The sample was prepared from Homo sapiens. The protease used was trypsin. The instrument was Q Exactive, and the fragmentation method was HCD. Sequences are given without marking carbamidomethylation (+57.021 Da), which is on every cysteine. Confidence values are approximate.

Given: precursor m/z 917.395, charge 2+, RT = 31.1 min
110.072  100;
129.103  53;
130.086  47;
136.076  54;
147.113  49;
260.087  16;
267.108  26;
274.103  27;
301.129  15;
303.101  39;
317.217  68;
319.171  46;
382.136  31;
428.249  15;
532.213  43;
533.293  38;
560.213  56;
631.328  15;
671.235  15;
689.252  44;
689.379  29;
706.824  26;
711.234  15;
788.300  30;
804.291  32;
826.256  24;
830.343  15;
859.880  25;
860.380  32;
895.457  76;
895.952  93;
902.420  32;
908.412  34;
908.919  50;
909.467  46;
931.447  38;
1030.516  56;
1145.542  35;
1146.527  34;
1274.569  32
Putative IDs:
  DGSYHEDVGYGVSEGLK + a sodium ion in place of a proton (+21.982 Da) (site open) (confidence 90%)
Source protein: DNA repair protein RAD52 homolog (RAD52, P43351) | Position in protein: 117-133 | Organism: Homo sapiens | Precursor neutral mass: 1832.775 Da
Ion assignments:
110.072  100 imm(H);
129.103  53 y1-H2O;
130.086  47 y1-NH3;
136.076  54 imm(Y);
147.113  49 y1;
260.087  16 b3;
267.108  26 HE internal;
274.103  27 SEG internal;
301.129  15 YH internal;
303.101  39 unknown;
317.217  68 y3;
319.171  46 unknown;
382.136  31 unknown;
428.249  15 y4-H2O;
532.213  43 a5;
533.293  38 y5;
560.213  56 b5;
631.328  15 unknown;
671.235  15 b6-H2O;
689.252  44 b6;
689.379  29 y7;
706.824  26 unknown;
711.234  15 unknown;
788.300  30 unknown;
804.291  32 unknown;
826.256  24 b7;
830.343  15 unknown;
859.880  25 y16 2+;
860.380  32 y16 2+ iso1;
895.457  76 unknown;
895.952  93 unknown;
902.420  32 unknown;
908.412  34 unknown;
908.919  50 unknown;
909.467  46 y9;
931.447  38 unknown;
1030.516  56 unknown;
1145.542  35 y11;
1146.527  34 unknown;
1274.569  32 y12